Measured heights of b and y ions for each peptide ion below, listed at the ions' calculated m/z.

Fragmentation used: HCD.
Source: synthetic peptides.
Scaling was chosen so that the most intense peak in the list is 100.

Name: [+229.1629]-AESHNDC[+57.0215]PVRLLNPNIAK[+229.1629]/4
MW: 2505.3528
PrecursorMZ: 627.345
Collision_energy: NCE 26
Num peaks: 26
327.674 9 b(4)++
376.276 35 y(1)+
384.696 19 b(5)++
386.250 45 y(5)++
430.250 5 b(2)+
442.209 22 b(6)++
447.313 100 y(2)+
503.587 3 b(11)+++
517.282 4 b(3)+
522.224 19 b(7)++
541.282 2 b(12)+++
560.397 25 y(3)+
579.296 44 b(13)+++
611.647 7 b(14)+++
618.347 6 y(14)+++
649.662 67 b(15)+++
654.341 6 b(4)+
674.440 6 y(4)+
687.356 22 b(16)+++
693.044 4 y(16)+++
732.467 19 y(11)++
771.493 6 y(5)+
811.420 12 b(12)++
812.482 11 y(12)++
868.441 73 b(13)++
973.989 25 b(15)++

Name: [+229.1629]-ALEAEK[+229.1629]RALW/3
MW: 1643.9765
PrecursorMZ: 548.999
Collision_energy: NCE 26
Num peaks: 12
205.097 31 y(1)+
301.207 9 b(1)+
318.181 10 y(2)+
451.792 68 y(5)++
543.334 100 b(3)+
551.832 75 y(7)++
614.371 11 b(4)+
628.890 11 b(7)++
664.409 16 b(8)++
672.896 16 y(9)++
720.951 34 b(9)++
743.414 50 b(5)+

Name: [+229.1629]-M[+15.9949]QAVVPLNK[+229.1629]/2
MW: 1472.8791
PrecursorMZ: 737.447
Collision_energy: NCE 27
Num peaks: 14
376.276 13 y(1)+
377.206 17 b(1)+
490.319 10 y(2)+
505.264 8 b(2)+
576.301 11 b(3)+
603.403 2 y(3)+
675.370 22 b(4)+
700.456 100 y(4)+
774.438 46 b(5)+
799.524 22 y(5)+
898.592 10 y(6)+
969.629 7 y(7)+
984.575 2 b(7)+
1097.688 6 y(8)+

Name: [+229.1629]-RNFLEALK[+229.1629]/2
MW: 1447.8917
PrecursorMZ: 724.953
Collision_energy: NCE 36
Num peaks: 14
376.276 100 y(1)+
386.271 35 b(1)+
489.360 23 y(2)+
500.314 12 b(2)+
560.397 47 y(3)+
647.383 20 b(3)+
689.440 22 y(4)+
760.467 10 b(4)+
802.524 12 y(5)+
889.509 37 b(5)+
949.592 16 y(6)+
960.546 15 b(6)+
1063.635 36 y(7)+
1073.630 20 b(7)+

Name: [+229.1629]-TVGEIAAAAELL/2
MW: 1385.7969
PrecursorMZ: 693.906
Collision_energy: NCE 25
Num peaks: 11
132.102 11 y(1)+
245.186 72 y(2)+
374.229 11 y(3)+
445.266 6 y(4)+
616.350 11 b(4)+
729.434 28 b(5)+
800.472 56 b(6)+
871.509 89 b(7)+
942.546 100 b(8)+
1013.583 50 b(9)+
1142.625 94 b(10)+

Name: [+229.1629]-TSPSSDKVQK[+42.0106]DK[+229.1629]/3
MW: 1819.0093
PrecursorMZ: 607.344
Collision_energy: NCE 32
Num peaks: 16
331.208 12 y(3)++
376.276 62 y(1)+
395.237 24 y(4)++
444.771 4 y(5)++
466.748 7 b(7)++
491.303 89 y(2)+
516.282 9 b(8)++
580.311 7 b(9)++
661.408 100 y(3)+
665.364 3 b(10)++
745.407 3 y(11)++
789.467 69 y(4)+
888.535 16 y(5)+
932.489 6 b(7)+
1031.557 8 b(8)+
1159.616 4 b(9)+

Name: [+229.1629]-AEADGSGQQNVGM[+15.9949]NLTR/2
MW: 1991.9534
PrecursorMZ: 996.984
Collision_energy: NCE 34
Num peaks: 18
175.119 15 y(1)+
276.167 5 y(2)+
301.207 20 b(1)+
389.251 2 y(3)+
430.250 30 b(2)+
501.287 15 b(3)+
503.294 5 y(4)+
616.314 100 b(4)+
673.335 8 b(5)+
707.350 5 y(6)+
760.367 8 b(6)+
817.389 5 b(7)+
920.462 2 y(8)+
945.448 8 b(8)+
1073.506 10 b(9)+
1187.549 8 b(10)+
1286.617 8 b(11)+
1377.654 15 y(13)+

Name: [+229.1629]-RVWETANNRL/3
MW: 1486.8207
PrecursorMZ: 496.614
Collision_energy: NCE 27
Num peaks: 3
400.734 100 b(4)++
543.798 50 b(7)++
688.374 50 y(6)+

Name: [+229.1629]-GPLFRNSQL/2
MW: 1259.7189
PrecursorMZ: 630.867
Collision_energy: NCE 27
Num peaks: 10
260.160 8 y(2)+
287.192 55 b(1)+
347.193 11 y(3)+
400.753 23 b(5)++
457.774 27 b(6)++
497.328 38 b(3)+
501.290 22 b(7)++
565.319 100 b(8)++
644.397 38 b(4)+
974.542 39 y(8)+

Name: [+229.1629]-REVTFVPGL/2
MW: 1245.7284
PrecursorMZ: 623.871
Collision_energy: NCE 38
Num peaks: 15
132.102 1 y(1)+
189.123 5 y(2)+
286.176 100 y(3)+
358.219 8 b(4)++
385.245 3 y(4)+
386.271 3 b(1)+
431.753 41 b(5)++
481.287 31 b(6)++
515.314 2 b(2)+
529.813 5 b(7)++
558.324 4 b(8)++
614.382 1 b(3)+
715.430 4 b(4)+
862.498 25 b(5)+
961.567 21 b(6)+

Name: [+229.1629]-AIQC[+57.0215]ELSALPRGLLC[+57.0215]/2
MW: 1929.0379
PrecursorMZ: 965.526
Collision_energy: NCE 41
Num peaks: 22
179.048 15 y(1)+
292.133 11 y(2)+
301.207 100 b(1)+
414.291 42 b(2)+
542.350 32 b(3)+
702.381 16 b(4)+
715.392 21 y(6)+
734.911 5 b(11)++
819.964 4 b(13)++
828.476 7 y(7)+
831.423 31 b(5)+
899.513 8 y(8)+
944.507 11 b(6)+
986.545 11 y(9)+
1031.539 15 b(7)+
1099.629 14 y(10)+
1102.576 13 b(8)+
1215.661 5 b(9)+
1228.672 4 y(11)+
1388.703 6 y(12)+
1516.761 3 y(13)+
1629.845 4 y(14)+

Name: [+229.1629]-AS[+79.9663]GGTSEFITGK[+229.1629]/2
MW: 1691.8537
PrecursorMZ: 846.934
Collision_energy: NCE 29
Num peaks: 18
301.207 72 b(1)+
376.276 48 y(1)+
433.297 78 y(2)+
468.206 37 b(2)+
525.227 7 b(3)+
534.345 100 y(3)+
582.249 11 b(4)+
647.429 36 y(4)+
683.296 4 b(5)+
794.497 41 y(5)+
899.371 8 b(7)+
923.540 13 y(6)+
1010.572 21 y(7)+
1046.439 8 b(8)+
1111.620 10 y(8)+
1159.523 8 b(9)+
1168.641 11 y(9)+
1225.663 34 y(10)+

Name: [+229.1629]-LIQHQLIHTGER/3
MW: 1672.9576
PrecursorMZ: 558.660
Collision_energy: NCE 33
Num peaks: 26
175.119 14 y(1)+
300.148 9 y(5)++
343.254 5 b(1)+
356.690 3 y(6)++
361.183 6 y(3)+
361.232 25 b(4)++
413.233 3 y(7)++
425.261 100 b(5)++
456.338 9 b(2)+
462.231 15 y(4)+
477.262 5 y(8)++
481.803 38 b(6)++
538.345 8 b(7)++
545.791 8 y(9)++
584.397 38 b(3)+
599.290 43 y(5)+
606.874 5 b(8)++
712.374 32 y(6)+
721.456 18 b(4)+
750.430 3 b(11)++
825.458 32 y(7)+
849.514 2 b(5)+
953.516 8 y(8)+
962.598 3 b(6)+
1075.682 3 b(7)+
1090.575 2 y(9)+

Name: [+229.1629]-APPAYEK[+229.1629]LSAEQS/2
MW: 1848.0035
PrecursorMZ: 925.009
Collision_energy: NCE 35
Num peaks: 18
301.207 100 b(1)+
398.260 7 b(2)+
566.350 6 b(4)+
608.361 12 b(7)++
664.903 11 b(8)++
708.419 10 b(9)++
726.383 4 y(11)++
729.413 5 b(5)+
743.937 9 b(10)++
774.909 72 y(12)++
808.458 21 b(11)++
872.488 13 b(12)++
991.562 10 y(7)+
1120.605 5 y(8)+
1283.668 8 y(9)+
1354.705 5 y(10)+
1451.758 13 y(11)+
1548.811 27 y(12)+